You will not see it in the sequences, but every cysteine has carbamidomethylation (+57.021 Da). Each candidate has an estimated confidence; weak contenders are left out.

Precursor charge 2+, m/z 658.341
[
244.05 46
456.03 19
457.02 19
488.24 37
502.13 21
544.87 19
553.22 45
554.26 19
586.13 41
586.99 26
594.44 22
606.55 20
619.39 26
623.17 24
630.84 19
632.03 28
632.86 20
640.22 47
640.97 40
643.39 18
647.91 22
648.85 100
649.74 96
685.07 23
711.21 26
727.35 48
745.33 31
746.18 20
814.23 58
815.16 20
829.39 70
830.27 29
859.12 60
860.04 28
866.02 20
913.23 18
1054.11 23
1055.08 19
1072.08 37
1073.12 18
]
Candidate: LDSSVEVENVPK
Posterior probability: 0.99
Elemental formula: C56H94N14O22; Monoisotopic mass: 1314.6667 Da; Bonds covered: 6 of 11; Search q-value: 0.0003; Measured neutral mass: 1314.667 Da; Order taken from the database: L1-S4, N9-V10, P11-K12
Matched peaks:
[
244.05 46 (y2)
456.03 19 (n/a)
457.02 19 (n/a)
488.24 37 (n/a)
502.13 21 (b5)
544.87 19 (n/a)
553.22 45 (n/a)
554.26 19 (n/a)
586.13 41 (y5)
586.99 26 (n/a)
594.44 22 (n/a)
606.55 20 (n/a)
619.39 26 (n/a)
623.17 24 (n/a)
630.84 19 (b6)
632.03 28 (n/a)
632.86 20 (n/a)
640.22 47 (n/a)
640.97 40 (n/a)
643.39 18 (n/a)
647.91 22 (n/a)
648.85 100 (precursor-H2O²⁺)
649.74 96 (n/a)
685.07 23 (y6)
711.21 26 (n/a)
727.35 48 (n/a)
745.33 31 (n/a)
746.18 20 (n/a)
814.23 58 (y7)
815.16 20 (y7 13C)
829.39 70 (n/a)
830.27 29 (n/a)
859.12 60 (b8)
860.04 28 (b8 13C)
866.02 20 (n/a)
913.23 18 (y8)
1054.11 23 (n/a)
1055.08 19 (n/a)
1072.08 37 (b10)
1073.12 18 (b10 13C)
]

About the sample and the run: The digestion used trypsin. For these spectra the fragmentation method was CID. Expect fragment mass errors of up to 0.5 m/z.